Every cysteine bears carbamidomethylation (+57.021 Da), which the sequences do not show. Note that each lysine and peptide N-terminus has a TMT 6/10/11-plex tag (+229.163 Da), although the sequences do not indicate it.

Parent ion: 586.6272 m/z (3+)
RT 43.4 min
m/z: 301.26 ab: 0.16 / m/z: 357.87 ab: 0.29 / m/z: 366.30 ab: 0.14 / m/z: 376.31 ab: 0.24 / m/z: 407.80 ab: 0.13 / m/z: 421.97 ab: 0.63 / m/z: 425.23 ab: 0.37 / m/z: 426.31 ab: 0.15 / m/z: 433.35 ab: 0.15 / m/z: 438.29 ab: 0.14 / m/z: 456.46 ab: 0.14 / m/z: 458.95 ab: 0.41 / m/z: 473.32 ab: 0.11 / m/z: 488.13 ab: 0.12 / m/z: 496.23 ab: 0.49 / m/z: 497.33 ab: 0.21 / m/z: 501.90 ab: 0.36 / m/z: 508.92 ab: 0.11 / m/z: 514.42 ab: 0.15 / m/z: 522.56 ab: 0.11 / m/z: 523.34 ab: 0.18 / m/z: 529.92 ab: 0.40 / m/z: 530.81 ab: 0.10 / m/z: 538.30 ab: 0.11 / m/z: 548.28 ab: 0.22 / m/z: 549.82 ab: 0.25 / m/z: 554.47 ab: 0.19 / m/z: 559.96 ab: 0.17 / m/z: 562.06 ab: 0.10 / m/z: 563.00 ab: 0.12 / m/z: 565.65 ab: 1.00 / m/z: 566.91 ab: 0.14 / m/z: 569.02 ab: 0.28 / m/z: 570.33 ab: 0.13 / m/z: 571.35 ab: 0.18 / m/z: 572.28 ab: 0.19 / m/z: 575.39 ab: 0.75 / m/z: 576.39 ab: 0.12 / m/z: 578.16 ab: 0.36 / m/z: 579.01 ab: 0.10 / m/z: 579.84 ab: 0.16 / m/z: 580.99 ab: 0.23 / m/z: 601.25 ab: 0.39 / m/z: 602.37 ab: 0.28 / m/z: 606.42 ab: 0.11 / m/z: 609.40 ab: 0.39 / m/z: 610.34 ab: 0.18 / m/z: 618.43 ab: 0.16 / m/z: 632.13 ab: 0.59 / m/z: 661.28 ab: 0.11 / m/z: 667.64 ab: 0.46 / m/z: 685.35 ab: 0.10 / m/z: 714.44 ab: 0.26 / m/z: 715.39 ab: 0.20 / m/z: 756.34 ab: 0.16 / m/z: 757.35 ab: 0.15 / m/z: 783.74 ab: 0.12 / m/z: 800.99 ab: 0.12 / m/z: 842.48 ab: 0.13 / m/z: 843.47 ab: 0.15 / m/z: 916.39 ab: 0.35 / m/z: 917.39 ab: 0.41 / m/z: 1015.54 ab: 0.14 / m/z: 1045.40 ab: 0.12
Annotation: 425.23 [y3]; 496.23 [y4]; 609.40 [y5]; 756.34 [y6]; 916.39 [y7]; 458.95 [y7(2+)]; 661.28 [y10(2+)]; 438.29 [b2]; 601.25 [b3]; 301.26 [b3(2+)]; 714.44 [b4]; 357.87 [b4(2+)]; 842.48 [b5]; 421.97 [b5(2+)]; 501.90 [b6(2+)]; 575.39 [b7(2+)]; 632.13 [b8(2+)]; 667.64 [b9(2+)]; 497.33 [y4 isotope]; 610.34 [y5 isotope]
Top hit: HAYLQCM(ox)LASYR [99%]
Mods: oxidation on M7
Chemical formula: C74[13C]4H121N20[15N]O21S2
Calculated monoisotopic mass: 1756.8592 Da
Precursor mass error: +0.3 ppm
Share of listed intensity explained: 45%
Backbone bonds with an ion: 8 of 11
Protein match: Stalled ribosome sensor GCN1 (GCN1, Q92616)
Position in protein: 444-455
Organism: Homo sapiens
Stretches of unproven order: H1-A2, S10-R12

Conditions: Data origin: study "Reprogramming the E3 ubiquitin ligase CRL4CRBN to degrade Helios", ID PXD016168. Material from Homo sapiens was analysed. Protease for the digest: trypsin. Run on Orbitrap Fusion Lumos, fragmented with CID. Fragment masses are of low resolution, good to about 0.5 m/z.